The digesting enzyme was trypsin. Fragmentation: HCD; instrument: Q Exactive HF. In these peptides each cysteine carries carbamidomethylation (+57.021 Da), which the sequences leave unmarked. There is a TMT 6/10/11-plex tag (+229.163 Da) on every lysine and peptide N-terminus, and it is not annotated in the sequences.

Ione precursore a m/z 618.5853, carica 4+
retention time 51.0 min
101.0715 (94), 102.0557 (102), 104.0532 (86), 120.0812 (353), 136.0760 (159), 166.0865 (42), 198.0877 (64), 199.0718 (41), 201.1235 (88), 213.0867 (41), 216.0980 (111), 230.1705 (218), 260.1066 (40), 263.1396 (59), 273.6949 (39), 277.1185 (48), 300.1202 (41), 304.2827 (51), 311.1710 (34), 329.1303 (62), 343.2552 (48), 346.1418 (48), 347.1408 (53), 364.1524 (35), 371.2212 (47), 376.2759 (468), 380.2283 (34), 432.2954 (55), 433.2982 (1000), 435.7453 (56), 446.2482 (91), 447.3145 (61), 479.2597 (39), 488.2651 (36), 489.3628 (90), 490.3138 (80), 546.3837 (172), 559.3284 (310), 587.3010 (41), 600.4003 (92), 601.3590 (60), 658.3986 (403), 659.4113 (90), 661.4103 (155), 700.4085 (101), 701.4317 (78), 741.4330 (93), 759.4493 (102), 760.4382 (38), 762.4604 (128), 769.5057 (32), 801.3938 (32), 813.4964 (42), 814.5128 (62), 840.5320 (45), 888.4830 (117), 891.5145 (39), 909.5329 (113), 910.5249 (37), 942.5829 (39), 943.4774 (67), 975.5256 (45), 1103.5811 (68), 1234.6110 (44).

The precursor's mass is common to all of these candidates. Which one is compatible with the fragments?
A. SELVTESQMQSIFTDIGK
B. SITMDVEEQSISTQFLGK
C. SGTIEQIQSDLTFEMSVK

Candidate A. Compare the matched b and y ions: 15 for A, 4 for B and 1 for C.

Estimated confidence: 0.99
Fragment ions: y1 at 376.2759; y2 at 433.2982; y3 at 546.3837; y3²⁺ at 273.6949; y4 at 661.4103; y5 at 762.4604; y6 at 909.5329; b2 at 446.2482; b3 at 559.3284; b4 at 658.3986; b5 at 759.4493; b6 at 888.4830; b7 at 975.5256; b8 at 1103.5811; b9 at 1234.6110; y6-H2O at 891.5145; b5-H2O at 741.4330; internal SQ-H2O at 198.0877; internal VT at 201.1235; internal SQ at 216.0980; internal QM at 260.1066; internal SQM-H2O at 329.1303; internal FTD-H2O at 346.1418; internal SQM at 347.1408; internal FTD at 364.1524; Q immonium at 101.0715; E immonium at 102.0557; M immonium at 104.0532; F immonium at 120.0812; tag ion at 230.1705